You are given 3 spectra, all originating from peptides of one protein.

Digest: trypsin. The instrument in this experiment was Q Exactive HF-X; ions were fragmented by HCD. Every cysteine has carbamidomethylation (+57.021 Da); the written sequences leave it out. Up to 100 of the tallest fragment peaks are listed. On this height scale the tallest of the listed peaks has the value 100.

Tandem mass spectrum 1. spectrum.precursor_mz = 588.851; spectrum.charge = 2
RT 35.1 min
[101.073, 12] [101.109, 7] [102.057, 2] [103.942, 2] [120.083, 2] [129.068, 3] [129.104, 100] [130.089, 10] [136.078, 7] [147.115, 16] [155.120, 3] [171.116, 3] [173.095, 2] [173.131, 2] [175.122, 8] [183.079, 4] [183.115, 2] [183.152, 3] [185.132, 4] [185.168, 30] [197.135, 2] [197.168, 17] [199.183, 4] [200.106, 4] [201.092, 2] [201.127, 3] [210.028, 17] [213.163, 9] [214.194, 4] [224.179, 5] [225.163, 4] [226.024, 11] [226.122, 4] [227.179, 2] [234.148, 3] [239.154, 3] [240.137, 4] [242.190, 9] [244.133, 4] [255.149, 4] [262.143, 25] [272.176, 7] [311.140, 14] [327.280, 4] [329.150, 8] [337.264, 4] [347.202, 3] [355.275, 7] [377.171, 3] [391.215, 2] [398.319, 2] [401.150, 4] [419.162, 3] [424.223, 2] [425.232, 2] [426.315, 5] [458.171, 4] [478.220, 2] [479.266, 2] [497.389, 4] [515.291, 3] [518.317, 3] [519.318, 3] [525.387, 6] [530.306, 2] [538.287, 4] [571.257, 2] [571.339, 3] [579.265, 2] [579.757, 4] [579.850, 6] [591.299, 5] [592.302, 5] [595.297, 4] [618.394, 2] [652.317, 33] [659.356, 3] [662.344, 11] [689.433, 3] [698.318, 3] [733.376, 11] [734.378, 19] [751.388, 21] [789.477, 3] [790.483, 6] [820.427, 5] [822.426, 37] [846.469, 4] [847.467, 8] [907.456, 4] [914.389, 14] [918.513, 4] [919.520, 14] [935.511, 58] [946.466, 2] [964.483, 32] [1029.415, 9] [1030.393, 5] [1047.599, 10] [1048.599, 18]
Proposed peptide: KIIAVGTTSMR (confident)
Matched peaks:
mz,ion
101.109,a1
175.122,y1
214.194,a2
224.179,b2-H2O
225.163,b2-NH3
242.190,b2
327.280,a3
337.264,b3-H2O
355.275,b3
398.319,a4
426.315,b4
497.389,a5
525.387,b5
579.850,precursor-H2O++
595.297,y5
652.317,y6
733.376,y7-H2O
751.388,y7
822.426,y8
935.511,y9
1048.599,y10
Likely co-fragmented peptide: VIGSGTSLDTAR/2 at m/z 588.82, with b2 213.163, b6 515.291, y8 820.427, y9 907.456, y10 964.483

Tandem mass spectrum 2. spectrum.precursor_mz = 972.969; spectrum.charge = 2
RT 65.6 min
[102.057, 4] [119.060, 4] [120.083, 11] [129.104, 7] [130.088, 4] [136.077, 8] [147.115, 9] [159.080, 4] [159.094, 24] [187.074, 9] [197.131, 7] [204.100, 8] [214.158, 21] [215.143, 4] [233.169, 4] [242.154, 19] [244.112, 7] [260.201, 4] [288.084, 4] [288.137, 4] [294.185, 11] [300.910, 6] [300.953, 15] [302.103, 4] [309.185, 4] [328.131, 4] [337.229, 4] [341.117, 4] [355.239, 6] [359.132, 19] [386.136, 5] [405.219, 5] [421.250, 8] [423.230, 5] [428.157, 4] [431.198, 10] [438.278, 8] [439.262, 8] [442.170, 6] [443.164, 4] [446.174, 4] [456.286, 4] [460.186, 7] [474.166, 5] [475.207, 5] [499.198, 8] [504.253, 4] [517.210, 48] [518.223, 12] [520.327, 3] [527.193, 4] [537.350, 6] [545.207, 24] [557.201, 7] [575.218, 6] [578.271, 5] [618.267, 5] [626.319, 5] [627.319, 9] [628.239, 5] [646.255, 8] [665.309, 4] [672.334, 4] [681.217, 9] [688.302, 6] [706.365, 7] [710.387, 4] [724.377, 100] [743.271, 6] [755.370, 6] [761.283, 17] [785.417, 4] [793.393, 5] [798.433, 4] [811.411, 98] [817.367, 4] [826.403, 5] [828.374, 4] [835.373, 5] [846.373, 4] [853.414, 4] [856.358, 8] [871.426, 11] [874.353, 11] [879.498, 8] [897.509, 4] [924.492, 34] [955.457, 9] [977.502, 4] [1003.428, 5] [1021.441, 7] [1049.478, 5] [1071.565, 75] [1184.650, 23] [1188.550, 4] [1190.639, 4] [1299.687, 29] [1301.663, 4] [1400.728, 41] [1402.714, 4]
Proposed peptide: ADDGWTDIFISPGFEFK (confident)
Matched peaks:
mz,ion
102.057,immonium E
120.083,immonium F
129.104,y1-H2O
130.088,y1-NH3
147.115,y1
159.080,a2
159.094,immonium W
187.074,b2
244.112,GW internal
288.084,DDG internal
288.137,WT internal
294.185,y2
302.103,b3
341.117,b4-H2O
405.219,y3-H2O
423.230,y3
431.198,PGFE internal
460.186,DGWT internal
474.166,DDGW internal
517.210,a5
527.193,b5-H2O
545.207,b5
578.271,PGFEF internal
627.319,y5
628.239,b6-H2O
646.255,b6
706.365,y6-H2O
724.377,y6
743.271,b7-H2O
761.283,b7
793.393,y7-H2O
811.411,y7
856.358,b8-H2O
871.426,y15-NH3++
924.492,y8
1003.428,b9-H2O
1021.441,b9
1071.565,y9
1184.650,y10
1299.687,y11
1400.728,y12

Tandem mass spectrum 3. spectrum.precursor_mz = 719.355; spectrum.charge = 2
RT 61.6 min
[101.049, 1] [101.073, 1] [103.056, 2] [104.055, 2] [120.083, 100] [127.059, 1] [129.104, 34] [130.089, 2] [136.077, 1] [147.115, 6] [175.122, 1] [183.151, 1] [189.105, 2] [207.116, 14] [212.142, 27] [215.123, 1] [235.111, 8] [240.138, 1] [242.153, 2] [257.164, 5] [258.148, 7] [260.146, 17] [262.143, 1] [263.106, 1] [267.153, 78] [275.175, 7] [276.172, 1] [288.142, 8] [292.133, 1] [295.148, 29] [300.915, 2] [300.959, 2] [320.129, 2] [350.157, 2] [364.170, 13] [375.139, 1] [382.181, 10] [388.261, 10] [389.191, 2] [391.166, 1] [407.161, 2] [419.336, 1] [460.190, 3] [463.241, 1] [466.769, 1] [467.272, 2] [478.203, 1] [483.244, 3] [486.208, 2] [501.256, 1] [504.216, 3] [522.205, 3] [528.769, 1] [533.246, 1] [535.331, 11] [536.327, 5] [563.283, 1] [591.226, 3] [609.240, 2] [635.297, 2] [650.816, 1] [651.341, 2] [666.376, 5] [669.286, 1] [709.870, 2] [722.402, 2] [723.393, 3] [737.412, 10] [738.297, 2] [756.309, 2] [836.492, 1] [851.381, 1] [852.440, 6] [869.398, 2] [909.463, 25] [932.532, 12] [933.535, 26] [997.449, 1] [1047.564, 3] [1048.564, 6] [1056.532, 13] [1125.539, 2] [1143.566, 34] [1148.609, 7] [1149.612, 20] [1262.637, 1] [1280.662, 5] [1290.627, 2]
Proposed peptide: FFSFGDAMFLQK (confident)
Matched peaks:
mz,ion
101.073,immonium Q
104.055,immonium M
120.083,immonium F
129.104,y1-H2O
130.089,y1-NH3
147.115,y1
207.116,FS-CO internal
235.111,FS internal
242.153,LQ internal
257.164,y2-H2O
258.148,y2-NH3
267.153,a2
275.175,y2
292.133,SFG internal
295.148,b2
320.129,FGD internal
350.157,AMF internal
364.170,b3-H2O
375.139,GDAM internal
382.181,b3
388.261,y3
391.166,FGDA internal
407.161,SFGD internal
463.241,AMFL internal
528.769,y9++
535.331,y4
563.283,y10-H2O++
666.376,y5
737.412,y6
852.440,y7
909.463,y8
1056.532,y9
1143.566,y10
1290.627,y11

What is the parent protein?
S-adenosylmethionine:tRNA ribosyltransferase-isomerase (queA, A0A1D2KIQ1, Brochothrix thermosphacta).

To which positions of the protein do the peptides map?
KIIAVGTTSMR (248-258), ADDGWTDIFISPGFEFK (273-289), FFSFGDAMFLQK (332-343).

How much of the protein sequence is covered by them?
Residue count: 40 covered of 343 total (12%).